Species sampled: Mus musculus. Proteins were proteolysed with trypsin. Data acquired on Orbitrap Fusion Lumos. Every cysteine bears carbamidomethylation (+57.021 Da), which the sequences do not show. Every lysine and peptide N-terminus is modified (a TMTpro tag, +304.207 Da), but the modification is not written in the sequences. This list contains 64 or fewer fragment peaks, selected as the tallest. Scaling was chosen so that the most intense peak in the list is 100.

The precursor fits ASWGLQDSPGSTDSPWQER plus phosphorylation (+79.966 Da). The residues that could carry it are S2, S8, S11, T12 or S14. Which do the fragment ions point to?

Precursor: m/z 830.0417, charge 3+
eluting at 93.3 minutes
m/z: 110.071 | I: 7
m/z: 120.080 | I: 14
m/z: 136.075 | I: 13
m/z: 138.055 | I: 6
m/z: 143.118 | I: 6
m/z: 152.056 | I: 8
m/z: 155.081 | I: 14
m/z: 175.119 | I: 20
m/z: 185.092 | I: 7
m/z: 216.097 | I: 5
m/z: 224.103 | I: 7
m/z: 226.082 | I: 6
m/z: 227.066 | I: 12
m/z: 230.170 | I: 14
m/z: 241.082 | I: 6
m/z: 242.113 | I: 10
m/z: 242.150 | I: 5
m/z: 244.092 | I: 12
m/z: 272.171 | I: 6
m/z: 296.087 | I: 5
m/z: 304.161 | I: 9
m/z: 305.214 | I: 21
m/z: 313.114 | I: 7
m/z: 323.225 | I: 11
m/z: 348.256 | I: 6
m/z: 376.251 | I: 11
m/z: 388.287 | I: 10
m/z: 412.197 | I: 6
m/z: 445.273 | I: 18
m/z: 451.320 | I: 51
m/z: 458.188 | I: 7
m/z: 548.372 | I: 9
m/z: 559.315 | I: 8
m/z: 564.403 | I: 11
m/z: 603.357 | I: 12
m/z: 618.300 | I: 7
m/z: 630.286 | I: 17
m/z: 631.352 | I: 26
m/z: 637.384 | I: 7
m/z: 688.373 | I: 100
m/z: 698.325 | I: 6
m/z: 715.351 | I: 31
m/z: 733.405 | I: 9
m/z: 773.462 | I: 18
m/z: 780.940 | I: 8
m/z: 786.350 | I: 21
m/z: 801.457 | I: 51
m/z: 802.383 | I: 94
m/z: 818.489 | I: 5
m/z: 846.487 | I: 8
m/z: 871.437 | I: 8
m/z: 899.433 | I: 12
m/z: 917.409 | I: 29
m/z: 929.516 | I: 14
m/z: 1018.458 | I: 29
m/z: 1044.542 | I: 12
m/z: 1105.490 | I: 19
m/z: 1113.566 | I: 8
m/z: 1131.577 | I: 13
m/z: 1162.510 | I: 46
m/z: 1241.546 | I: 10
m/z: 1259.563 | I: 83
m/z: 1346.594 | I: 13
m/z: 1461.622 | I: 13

b5 at 899.433, y12 at 1346.594 and y13 at 1461.622: consistent with S2, not with S8. Judged by y9 at 1105.490, y10 at 1162.510 and y11 at 1259.563, the fit is to S2 and not to S11. When tested against y8 at 1018.458, y10 at 1162.510 and y11 at 1259.563, the placement at S2 holds and the placement at T12 does not. Result: site S2, AS[Phospho]WGLQDSPGSTDSPWQER.

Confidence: 0.99
Annotation: 688.373 is b4-H3PO4 | 802.383 is y6 | 1259.563 is y11 | 801.457 is b5-H3PO4 | 1162.510 is y10 | 715.351 is y5 | 1018.458 is y8 | 917.409 is y7 | 631.352 is b3-H3PO4 | 305.214 is tag ion | 786.350 is b4 | 175.119 is y1 | 1105.490 is y9 | 445.273 is b2-H3PO4 | 630.286 is y11++ | 929.516 is b6-H3PO4 | 155.081 is int PG | 1461.622 is y13 | 1131.577 is b8-H3PO4 | 1346.594 is y12 | 244.092 is int QD | 1044.542 is b7-H3PO4 | 899.433 is b5 | 376.251 is b1 | 1241.546 is y11-H2O | 242.113 is int SPG | 304.161 is y2 | 871.437 is a5 | 618.300 is y4 | 458.188 is int PGSTD | 224.103 is int SPG-H2O | 185.092 is int SP | 412.197 is int PWQ | 698.325 is y5-NH3 | 348.256 is a1 | 242.150 is int LQ | 216.097 is int QD-CO